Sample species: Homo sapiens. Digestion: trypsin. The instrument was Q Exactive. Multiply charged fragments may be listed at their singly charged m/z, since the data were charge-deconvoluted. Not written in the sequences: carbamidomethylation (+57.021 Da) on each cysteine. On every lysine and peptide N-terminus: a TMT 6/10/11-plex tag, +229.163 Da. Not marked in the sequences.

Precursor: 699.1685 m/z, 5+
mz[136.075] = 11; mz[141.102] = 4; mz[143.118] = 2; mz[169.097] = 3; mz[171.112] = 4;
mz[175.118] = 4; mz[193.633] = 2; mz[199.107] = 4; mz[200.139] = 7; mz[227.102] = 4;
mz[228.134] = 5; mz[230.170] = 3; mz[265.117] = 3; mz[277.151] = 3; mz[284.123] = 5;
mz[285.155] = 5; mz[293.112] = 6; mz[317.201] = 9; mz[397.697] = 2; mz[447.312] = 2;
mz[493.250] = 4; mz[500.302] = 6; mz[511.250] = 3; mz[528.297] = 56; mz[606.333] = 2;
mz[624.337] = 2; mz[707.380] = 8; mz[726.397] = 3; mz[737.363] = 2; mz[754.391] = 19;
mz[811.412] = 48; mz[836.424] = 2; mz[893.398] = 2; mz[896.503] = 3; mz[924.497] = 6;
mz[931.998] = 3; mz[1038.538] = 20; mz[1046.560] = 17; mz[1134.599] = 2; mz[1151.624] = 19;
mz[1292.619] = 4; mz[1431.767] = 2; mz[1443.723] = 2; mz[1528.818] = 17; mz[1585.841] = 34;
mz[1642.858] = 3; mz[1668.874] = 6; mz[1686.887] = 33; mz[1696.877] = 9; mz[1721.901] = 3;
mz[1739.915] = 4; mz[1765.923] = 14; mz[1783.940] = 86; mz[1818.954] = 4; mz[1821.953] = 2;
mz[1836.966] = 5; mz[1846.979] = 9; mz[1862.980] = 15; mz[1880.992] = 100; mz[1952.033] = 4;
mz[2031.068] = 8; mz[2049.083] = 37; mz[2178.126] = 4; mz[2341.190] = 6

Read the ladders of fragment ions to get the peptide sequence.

Precursor m/z 699.1685 at 5+ works out to 3490.806 Da neutral mass.

y ions in order from the C-terminus, measured from water plus a proton (19.018):
y1 175.118: +156.100 = R
y? 493.250: +318.132 = an unread stretch
y? 606.333: +113.083 = L/I
y? 707.380: +101.047 = T
y? 836.424: +129.044 = E
y? 1046.560: +210.136 = possibly L/I + P (order not shown)
y? 1431.767: +385.207 = an unread stretch
y? 1528.818: +97.051 = P
y? 1585.841: +57.023 = G
y? 1686.887: +101.046 = T
y? 1783.940: +97.053 = P
y? 1880.992: +97.052 = P
y? 1952.033: +71.041 = A
y? 2049.083: +97.050 = P
y? 2178.126: +129.043 = E
y? 2341.190: +163.064 = Y
Beyond the last y ion, up to the whole peptide (MH+): 1150.62 = an unread stretch

b-ion series, N-terminus onward, starting at 1.007 (a proton):
b1 317.201: +316.194 = S with the terminal +229.16
b3 528.297: +211.096 = possibly N + P (order not shown)
b5 754.391: +226.094 = possibly E + P (order not shown)
b6 811.412: +57.021 = G
b7 924.497: +113.085 = L/I
b8 1038.538: +114.041 = N
b9 1151.624: +113.086 = L/I
b11 1443.723: +292.099 = possibly E + Y (order not shown)

What the steps support is S[gap 211.096][gap 226.094]GLNLYEPAPPTGP[gap 385.207][gap 210.136]ETL[gap 318.132]R; they leave the rest open. Mass does not tell L from I, so L stands for either.

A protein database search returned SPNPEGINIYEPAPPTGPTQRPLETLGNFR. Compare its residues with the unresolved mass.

211.096 = PN (calculated 211.096)
226.094 = PE (calculated 226.095)
385.207 = TQR (calculated 385.207)
210.136 = PL (calculated 210.137)
318.132 = GNF (calculated 318.133)
The peptide's calculated mass is 3490.805 Da.

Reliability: almost certain
Fragment annotation: imm(Y) (136.075), internal PA-CO (141.102), internal GI-CO (143.118), internal PA (169.097), internal GI (171.112), y1 (175.118), internal PT (199.107), internal IN-CO (200.139), internal PE (227.102), internal IN (228.134), cleaved tag (230.170), internal YE-CO (265.117), internal IY (277.151), internal PEG (284.123), internal GIN (285.155), internal YE (293.112), b1 (317.201), y4 (493.250), a3 (500.302), internal PEGIN (511.250), b3 (528.297), y5 (606.333), internal PEGINI (624.337), y6 (707.380), a5 (726.397), b5-NH3 (737.363), b5 (754.391), b6 (811.412), y7 (836.424), a7 (896.503), b7 (924.497), y17-H2O++ (931.998), b8 (1038.538), y9 (1046.560), b9-NH3 (1134.599), b9 (1151.624), y12 (1431.767), b11 (1443.723), y13 (1528.818), y14 (1585.841), y15-H2O (1668.874), y15 (1686.887), y16-H2O (1765.923), y16 (1783.940), y17-H2O (1862.980), y17 (1880.992), y18 (1952.033), y19-H2O (2031.068), y19 (2049.083), y20 (2178.126), y21 (2341.190)